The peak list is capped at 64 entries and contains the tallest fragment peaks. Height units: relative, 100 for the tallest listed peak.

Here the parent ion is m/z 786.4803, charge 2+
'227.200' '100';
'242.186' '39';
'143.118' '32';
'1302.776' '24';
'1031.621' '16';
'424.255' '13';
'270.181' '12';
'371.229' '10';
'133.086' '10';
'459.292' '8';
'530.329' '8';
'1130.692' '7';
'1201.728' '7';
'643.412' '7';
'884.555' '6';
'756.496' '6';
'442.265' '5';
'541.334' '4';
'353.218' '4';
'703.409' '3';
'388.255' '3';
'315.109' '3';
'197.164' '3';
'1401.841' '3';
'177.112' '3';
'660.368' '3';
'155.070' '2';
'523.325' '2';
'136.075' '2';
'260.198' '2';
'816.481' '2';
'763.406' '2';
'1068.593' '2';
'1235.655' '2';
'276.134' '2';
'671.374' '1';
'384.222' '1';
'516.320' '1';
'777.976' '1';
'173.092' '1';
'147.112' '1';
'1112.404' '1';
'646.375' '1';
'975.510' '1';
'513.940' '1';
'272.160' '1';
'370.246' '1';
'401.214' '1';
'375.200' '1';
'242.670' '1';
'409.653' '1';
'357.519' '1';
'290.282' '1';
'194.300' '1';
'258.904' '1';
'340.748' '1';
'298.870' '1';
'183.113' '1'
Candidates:
  [Carbamidomethyl]-LVTAVFQILAAQLK | fairly high
PTMs: carbamidomethylation on the N-terminus
Elemental formula: C74H126N18O19
Monoisotopic mass: 1570.9447 Da
Matched intensity: 60%
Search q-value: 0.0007
Measured neutral mass: 1570.946 Da
Stretches of unproven order: none
Peak assignments: 242.19 a(2); 143.12 a(1); 1302.78 y(12); 1031.62 y(9); 424.26 b(4)-H2O; 270.18 b(2); 371.23 b(3); 459.29 y(4); 530.33 y(5); 1130.69 y(10); 1201.73 y(11); 643.41 y(6); 884.56 y(8); 756.50 y(7); 442.27 b(4); 541.33 b(5); 353.22 b(3)-H2O; 388.26 y(3); 1401.84 y(13); 523.33 b(5)-H2O; 260.20 y(2); 276.13 int FQ; 384.22 int LAAQ; 516.32 y(9)(2+); 173.09 int TA; 147.11 y(1); 272.16 int VTA; 370.25 y(3)-H2O; 375.20 int VFQ

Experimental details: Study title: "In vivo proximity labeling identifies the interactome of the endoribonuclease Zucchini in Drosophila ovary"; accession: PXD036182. The sample was obtained from Drosophila melanogaster. Ovaries lysed in SDS, acetone precipitated, urea denatured, reduced, alkylated, trypsin digested; biotinylated peptides enriched on streptavidin beads and eluted with acetonitrile/TFA; label-free LC-MS/MS on Orbitrap Eclipse. Recorded for this sample: material: ovary; extract: streptavidin-enriched biotinylated peptides. Proteolytic enzyme: trypsin. Instrument: Orbitrap Eclipse; fragmentation: HCD.